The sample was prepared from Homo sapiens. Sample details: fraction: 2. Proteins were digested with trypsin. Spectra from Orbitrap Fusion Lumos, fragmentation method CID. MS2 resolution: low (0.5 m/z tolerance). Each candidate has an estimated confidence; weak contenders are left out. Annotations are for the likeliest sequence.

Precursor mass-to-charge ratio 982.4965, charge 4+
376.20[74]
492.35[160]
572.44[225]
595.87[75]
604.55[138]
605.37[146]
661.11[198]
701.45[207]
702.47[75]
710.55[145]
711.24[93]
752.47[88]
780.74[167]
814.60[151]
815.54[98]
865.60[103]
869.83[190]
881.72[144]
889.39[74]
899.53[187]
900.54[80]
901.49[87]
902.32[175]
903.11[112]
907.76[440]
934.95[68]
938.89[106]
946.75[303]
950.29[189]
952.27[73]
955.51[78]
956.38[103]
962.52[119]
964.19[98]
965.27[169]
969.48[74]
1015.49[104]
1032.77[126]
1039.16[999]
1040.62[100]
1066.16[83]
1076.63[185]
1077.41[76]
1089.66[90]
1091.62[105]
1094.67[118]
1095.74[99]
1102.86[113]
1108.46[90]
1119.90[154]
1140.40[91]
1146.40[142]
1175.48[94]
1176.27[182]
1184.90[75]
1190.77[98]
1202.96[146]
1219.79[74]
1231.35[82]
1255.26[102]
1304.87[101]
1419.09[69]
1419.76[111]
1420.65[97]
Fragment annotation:
950.29 b18++
899.53 y7
492.35 y4
605.37 y5
1419.76 b13
1015.49 y19++
865.60 y16++
1420.65 b13 isotope
1175.48 y22++
752.47 y6
900.54 y7 isotope
969.48 b19-H2O++
Peptide: (+229.16)-VGEPGQAGNPALVSAYGTGLEGGTTGIQSEFFIN(+0.98)TTR (0.85)
Modifications: a TMT 6/10/11-plex tag on the N-terminus and deamidation on N34 | Mass error: +0.8 ppm | Share of listed intensity explained: 16% | Protein match: Filamin-B (FLNB, O75369) | Location: 2375-2411 | Species: Homo sapiens | Neutral mass: 3925.957 Da | Residues the ladder does not order: V1-V13, S14-A15, Y16-T18, G19-E21, G22-E30, N34-R37